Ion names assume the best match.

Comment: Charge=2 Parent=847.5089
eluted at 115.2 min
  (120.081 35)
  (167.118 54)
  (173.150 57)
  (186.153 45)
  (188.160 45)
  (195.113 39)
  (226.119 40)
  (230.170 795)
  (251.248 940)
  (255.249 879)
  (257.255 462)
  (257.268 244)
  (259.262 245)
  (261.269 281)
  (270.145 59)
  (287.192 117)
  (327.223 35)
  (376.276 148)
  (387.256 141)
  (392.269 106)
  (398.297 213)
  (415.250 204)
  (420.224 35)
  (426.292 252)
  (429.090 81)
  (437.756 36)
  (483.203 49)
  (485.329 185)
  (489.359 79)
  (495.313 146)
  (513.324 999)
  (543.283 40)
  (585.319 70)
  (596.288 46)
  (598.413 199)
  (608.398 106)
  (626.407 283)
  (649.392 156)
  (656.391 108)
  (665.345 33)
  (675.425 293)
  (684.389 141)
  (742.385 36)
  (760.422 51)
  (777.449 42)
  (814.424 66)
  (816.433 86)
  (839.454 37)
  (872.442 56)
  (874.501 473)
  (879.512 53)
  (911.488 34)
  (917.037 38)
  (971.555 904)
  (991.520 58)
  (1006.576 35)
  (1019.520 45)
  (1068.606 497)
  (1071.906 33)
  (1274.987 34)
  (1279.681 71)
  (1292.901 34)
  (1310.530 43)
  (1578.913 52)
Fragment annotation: 376.28 -> y1, 489.36 -> y2, 649.39 -> y3, 777.45 -> y4, 874.50 -> y5, 437.76 -> y5(2+), 971.56 -> y6, 1068.61 -> y7, 327.22 -> b1, 426.29 -> b2, 513.32 -> b3, 626.41 -> b4, 760.42 -> y4-17, 495.31 -> b3-18, 608.40 -> b4-18, 398.30 -> a2, 485.33 -> a3, 598.41 -> a4, 167.12 -> PP-28 internal, 195.11 -> PP internal, 226.12 -> PQ internal, 420.22 -> PPPQ internal, 483.20 -> PPQC[Carbamidomethyl] internal, 596.29 -> PPQC[Carbamidomethyl]L internal, 230.17 -> cleaved tag
Candidates, best first: {"[TMT6plex]-PVSIPPPQC[Carbamidomethyl]LK[TMT6plex]": 0.99}
Mass error: +1.8 ppm
Cleavages seen: 10 of 10
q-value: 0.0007
Peptide ends: one end was not made by the enzyme

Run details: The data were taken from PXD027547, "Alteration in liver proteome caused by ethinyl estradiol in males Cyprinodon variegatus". The sample is from Cyprinodon variegatus. Sample conditions: run type: fraction series; material: liver; sex: male; TMT mix: 5 ethinyl estradiol 100 ng/L pools and 5 solvent control (DMSO) pools; time: 7 days exposure. Enzyme used for proteolysis: trypsin. Measurements were performed with LTQ Orbitrap Elite as the instrument.